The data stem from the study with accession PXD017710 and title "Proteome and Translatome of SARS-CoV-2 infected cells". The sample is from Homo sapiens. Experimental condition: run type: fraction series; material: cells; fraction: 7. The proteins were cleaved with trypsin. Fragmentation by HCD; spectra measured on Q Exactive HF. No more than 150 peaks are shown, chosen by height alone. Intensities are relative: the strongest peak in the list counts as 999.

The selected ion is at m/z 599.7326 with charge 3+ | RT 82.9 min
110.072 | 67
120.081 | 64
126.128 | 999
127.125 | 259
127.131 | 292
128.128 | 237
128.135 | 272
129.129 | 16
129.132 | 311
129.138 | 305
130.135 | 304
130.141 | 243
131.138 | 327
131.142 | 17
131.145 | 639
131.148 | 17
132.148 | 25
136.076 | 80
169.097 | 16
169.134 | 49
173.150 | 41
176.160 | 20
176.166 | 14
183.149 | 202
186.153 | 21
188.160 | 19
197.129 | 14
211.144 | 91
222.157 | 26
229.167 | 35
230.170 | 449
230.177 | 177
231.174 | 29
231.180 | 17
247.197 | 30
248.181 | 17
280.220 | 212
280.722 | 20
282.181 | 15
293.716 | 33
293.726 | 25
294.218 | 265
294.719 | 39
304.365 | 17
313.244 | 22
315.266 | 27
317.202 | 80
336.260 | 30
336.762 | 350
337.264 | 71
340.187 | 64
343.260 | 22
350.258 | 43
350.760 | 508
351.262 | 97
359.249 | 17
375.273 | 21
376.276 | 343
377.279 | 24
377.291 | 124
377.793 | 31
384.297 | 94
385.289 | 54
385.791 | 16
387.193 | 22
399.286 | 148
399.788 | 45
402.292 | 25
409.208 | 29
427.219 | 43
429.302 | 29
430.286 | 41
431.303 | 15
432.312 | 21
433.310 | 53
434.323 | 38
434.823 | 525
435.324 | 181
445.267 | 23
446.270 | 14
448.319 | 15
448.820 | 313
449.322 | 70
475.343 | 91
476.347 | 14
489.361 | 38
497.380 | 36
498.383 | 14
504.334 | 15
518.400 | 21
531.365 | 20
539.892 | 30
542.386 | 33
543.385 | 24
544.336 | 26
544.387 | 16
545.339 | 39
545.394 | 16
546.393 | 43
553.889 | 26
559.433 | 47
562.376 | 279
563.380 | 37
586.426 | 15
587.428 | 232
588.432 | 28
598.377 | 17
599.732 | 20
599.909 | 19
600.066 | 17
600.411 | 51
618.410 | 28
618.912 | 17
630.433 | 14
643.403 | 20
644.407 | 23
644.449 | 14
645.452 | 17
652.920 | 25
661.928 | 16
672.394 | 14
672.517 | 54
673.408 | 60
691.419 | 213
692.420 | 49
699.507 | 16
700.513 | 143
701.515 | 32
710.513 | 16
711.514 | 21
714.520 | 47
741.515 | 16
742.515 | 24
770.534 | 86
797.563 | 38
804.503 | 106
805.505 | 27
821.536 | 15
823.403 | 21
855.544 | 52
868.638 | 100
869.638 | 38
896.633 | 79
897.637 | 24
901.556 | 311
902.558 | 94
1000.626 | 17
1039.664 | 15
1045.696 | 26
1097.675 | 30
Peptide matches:
1) (+229.16)-K(+229.16)LPVPLESVK(+229.16) - very high, 99%
Modifications: a TMT 6/10/11-plex tag on the N-terminus, a TMT 6/10/11-plex tag on K1 and a TMT 6/10/11-plex tag on K10
Formula: C76[13C]12H152N15[15N]3O20
Monoisotopic mass: 1796.1744 Da
Mass error: +0.9 ppm
Intensity explained: 71%
Bonds covered: 9 of 9
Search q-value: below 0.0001
Order not shown by the fragments: none
Fragment matches: 376.28 -> y1+, 475.34 -> y2+, 562.38 -> y3+, 691.42 -> y4+, 804.50 -> y5+, 901.56 -> y6+, 1000.63 -> y7+, 1097.68 -> y8+, 587.43 -> b1+, 294.22 -> b1++, 700.51 -> b2+, 350.76 -> b2++, 797.56 -> b3+, 399.29 -> b3++, 896.63 -> b4+, 448.82 -> b4++, 553.89 -> b6++, 618.41 -> b7++, 661.93 -> b8++, 359.25 -> y1-NH3+, 673.41 -> y4-H2O+, 652.92 -> b8-H2O++, 559.43 -> a1+, 672.52 -> a2+, 868.64 -> a4+, 599.73 -> p+++, 169.13 -> int(PV-CO), 183.15 -> int(LP-CO), 197.13 -> int(PV), 211.14 -> int(LP), 340.19 -> int(PLE), 427.22 -> int(PLES), 230.17 -> whole tag, 126.13 -> reporter ion, 127.13 -> reporter ion, 127.13 -> reporter ion, 128.13 -> reporter ion, 128.14 -> reporter ion, 129.13 -> reporter ion, 129.13 -> reporter ion, 129.14 -> reporter ion, 130.14 -> reporter ion, 130.14 -> reporter ion, 131.14 -> reporter ion, 131.14 -> reporter ion, 131.15 -> reporter ion, 131.15 -> reporter ion, 132.15 -> reporter ion 13C, 231.17 -> whole tag 13C, 294.72 -> b1++ 13C, 351.26 -> b2++ 13C, 377.28 -> y1+ 13C, 399.79 -> b3++ 13C, 449.32 -> b4++ 13C, 476.35 -> y2+ 13C, 563.38 -> y3+ 13C, 588.43 -> b1+ 13C, 600.07 -> p+++ 13C, 618.91 -> b7++ 13C, 692.42 -> y4+ 13C, 701.52 -> b2+ 13C, 805.51 -> y5+ 13C, 869.64 -> a4+ 13C, 897.64 -> b4+ 13C, 902.56 -> y6+ 13C